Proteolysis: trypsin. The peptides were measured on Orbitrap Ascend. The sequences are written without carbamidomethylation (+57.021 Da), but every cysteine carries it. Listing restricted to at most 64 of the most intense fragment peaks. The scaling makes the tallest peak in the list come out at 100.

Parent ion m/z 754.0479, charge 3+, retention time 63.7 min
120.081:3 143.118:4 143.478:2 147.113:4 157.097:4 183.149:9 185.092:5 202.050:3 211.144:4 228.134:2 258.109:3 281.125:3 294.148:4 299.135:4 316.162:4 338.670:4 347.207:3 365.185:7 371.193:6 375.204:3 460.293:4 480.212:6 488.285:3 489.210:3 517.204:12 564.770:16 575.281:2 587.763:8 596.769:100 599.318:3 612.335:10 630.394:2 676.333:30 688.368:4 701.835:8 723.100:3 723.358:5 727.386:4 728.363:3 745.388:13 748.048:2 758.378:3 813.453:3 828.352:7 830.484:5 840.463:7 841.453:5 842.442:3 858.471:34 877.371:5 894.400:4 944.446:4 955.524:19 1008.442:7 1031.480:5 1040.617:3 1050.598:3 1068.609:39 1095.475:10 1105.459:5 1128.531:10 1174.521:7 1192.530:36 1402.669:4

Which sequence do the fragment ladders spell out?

The precursor ion (m/z 754.0479, charge 3+) has a neutral mass of 2259.122 Da.

From the C-terminus, the y series, with water plus one proton (19.018) as its origin:
y1 147.113: +128.095 = K
y2 294.148: +147.035 = M(+15.99)
y3 365.185: +71.037 = A
y4 480.212: +115.027 = D
y6 676.333: +196.121 = a gap that fits P + V (order open)
y? 894.400: +218.067 = a gap that fits A + M(+15.99), or M + S (order open)
y? 1008.442: +114.042 = N
y? 1095.475: +87.033 = S
y? 1192.530: +97.055 = P
y? 1402.669: +210.139 = a gap that fits L/I + P (order open)
Gap from the last y ion to MH+: 857.46 = a stretch of undetermined residues

b series, N-terminal end first, starting from the mass of a proton (1.007):
b? 228.134: +227.127 = a gap that fits A + R, or L/I + N, or Q + V (order open)
b? 375.204: +147.070 = F
b? 488.285: +113.081 = L/I
b? 745.388: +257.103 = a gap that fits A + W, or C(+57.02) + P, or E + Q (order open)
b? 858.471: +113.083 = L/I
b? 955.524: +97.053 = P
b? 1068.609: +113.085 = L/I

Reading, N- to C-terminus: [gap 227.127]FL[gap 257.103]LPLPSN[gap 218.067][gap 196.121]DAM(ox)K (unresolved stretches are given as masses). I and L are not distinguished.

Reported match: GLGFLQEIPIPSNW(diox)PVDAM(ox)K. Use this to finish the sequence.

227.127: GLG, 227.127 by calculation
257.103: QE, 257.101 by calculation
218.067: W(diox), 218.069 by calculation
196.121: PV, 196.121 by calculation
Peptide mass: 2259.125 Da (calculated).

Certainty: fairly confident, 90%
Peak annotations: 120.081 = immonium F | 143.118 = a2 | 147.113 = y1 | 157.097 = internal PS-CO | 183.149 = internal IP-CO | 185.092 = internal PS | 211.144 = internal IP | 228.134 = b3 | 258.109 = internal QE | 281.125 = internal PSN-H2O | 294.148 = y2 | 299.135 = internal PSN | 338.670 = y6(2+) | 347.207 = a4 | 365.185 = y3 | 371.193 = internal LQE | 375.204 = b4 | 460.293 = a5 | 480.212 = y4 | 488.285 = b5 | 517.204 = internal PSNW(diox) | 564.770 = y10-CH4SO(2+) | 587.763 = y10-H2O(2+) | 596.769 = y10(2+) | 599.318 = b6-NH3 | 612.335 = y6-CH4SO | 676.333 = y6 | 701.835 = y12(2+) | 728.363 = b7-NH3 | 745.388 = b7 | 748.048 = p-H2O(3+) | 758.378 = y13(2+) | 840.463 = b8-H2O | 841.453 = b8-NH3 | 858.471 = b8 | 877.371 = y7-NH3 | 894.400 = y7 | 944.446 = y8-CH4SO | 955.524 = b9 | 1008.442 = y8 | 1031.480 = y9-CH4SO | 1040.617 = a10 | 1050.598 = b10-H2O | 1068.609 = b10 | 1095.475 = y9 | 1128.531 = y10-CH4SO | 1174.521 = y10-H2O | 1192.530 = y10 | 1402.669 = y12